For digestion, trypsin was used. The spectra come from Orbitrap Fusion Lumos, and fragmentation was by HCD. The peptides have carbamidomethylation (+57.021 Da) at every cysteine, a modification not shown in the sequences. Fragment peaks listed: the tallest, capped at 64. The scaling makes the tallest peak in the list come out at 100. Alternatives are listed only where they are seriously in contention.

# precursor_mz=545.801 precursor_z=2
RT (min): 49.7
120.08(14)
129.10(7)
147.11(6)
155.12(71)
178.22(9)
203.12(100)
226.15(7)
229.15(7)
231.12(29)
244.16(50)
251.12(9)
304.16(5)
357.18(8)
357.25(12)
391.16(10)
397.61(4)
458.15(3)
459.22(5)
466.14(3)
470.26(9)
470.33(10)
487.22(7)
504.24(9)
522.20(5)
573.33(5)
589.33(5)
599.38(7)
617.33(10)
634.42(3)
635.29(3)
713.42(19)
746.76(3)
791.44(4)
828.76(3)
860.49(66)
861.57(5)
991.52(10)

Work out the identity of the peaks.
mz,ion
147.11,y1
244.16,y2
357.25,y3
470.33,y4
599.38,y5
713.42,y6
860.49,y7
991.52,y8
231.12,b2
129.10,y1-H2O
226.15,y2-H2O
203.12,a2
357.18,internal NEL
391.16,internal FNE
470.26,internal NELL
504.24,internal FNEL
522.20,internal MFNE
120.08,Imm-F

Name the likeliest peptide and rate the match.
VMFNELLPK (prob. 99%)